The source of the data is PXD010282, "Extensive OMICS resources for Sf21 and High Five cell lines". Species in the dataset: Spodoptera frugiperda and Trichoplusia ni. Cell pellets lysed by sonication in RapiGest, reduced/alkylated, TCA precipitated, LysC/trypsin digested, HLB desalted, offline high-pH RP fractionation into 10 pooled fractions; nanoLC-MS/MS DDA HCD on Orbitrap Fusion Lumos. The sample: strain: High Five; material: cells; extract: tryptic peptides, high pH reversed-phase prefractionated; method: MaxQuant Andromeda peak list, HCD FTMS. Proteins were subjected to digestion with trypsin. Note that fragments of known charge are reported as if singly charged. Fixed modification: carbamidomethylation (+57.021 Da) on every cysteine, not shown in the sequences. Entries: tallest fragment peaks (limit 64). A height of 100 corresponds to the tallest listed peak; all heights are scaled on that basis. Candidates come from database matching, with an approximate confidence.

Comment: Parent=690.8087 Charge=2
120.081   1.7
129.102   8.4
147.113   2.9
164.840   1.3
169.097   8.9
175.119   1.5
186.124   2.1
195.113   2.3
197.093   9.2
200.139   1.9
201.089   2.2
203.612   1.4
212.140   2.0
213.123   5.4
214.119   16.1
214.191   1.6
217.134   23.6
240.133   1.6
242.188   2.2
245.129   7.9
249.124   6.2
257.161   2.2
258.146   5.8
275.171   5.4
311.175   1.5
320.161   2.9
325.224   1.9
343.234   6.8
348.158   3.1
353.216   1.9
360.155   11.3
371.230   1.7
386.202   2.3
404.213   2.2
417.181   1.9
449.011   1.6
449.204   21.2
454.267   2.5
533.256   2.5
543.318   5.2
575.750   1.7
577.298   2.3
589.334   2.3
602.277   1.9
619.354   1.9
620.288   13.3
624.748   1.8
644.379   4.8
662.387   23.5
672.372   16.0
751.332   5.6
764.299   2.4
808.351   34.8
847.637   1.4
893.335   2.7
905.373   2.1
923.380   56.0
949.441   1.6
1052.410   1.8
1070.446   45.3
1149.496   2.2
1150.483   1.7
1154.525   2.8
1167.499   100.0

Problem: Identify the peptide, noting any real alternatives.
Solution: VNPFDGMSEEQK 0.99

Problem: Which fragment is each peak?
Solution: [(120.08, "immonium F"), (129.10, "y1-H2O"), (147.11, "y1"), (186.12, "a2"), (197.09, "b2-NH3"), (214.12, "b2"), (217.13, "internal-PF-CO"), (245.13, "internal-PF"), (257.16, "y2-H2O"), (258.15, "y2-NH3"), (275.17, "y2"), (311.18, "b3"), (360.16, "internal-PFD"), (386.20, "y3-H2O"), (404.21, "y3"), (533.26, "y4"), (602.28, "y5-H2O"), (620.29, "y5"), (751.33, "y6"), (808.35, "y7"), (905.37, "y8-H2O"), (923.38, "y8"), (1070.45, "y9"), (1149.50, "y10-H2O"), (1150.48, "y10-NH3"), (1167.50, "y10")]

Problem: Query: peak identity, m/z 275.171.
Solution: Identity of m/z 275.171: y2 - the last 2 residues (QK), charge 1+.

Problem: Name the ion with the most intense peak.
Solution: m/z 1167.499 corresponds to y10, i.e. the last 10 residues (PFDGMSEEQK), charge 1+.

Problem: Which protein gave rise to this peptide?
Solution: Synembryn-A isoform X1 (LOC113508191, A0A7E5X3J2, Trichoplusia ni), residues 490 to 501.

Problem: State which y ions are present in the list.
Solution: y1, y2, y3, y4, y5, y6, y7, y8, y9 and y10.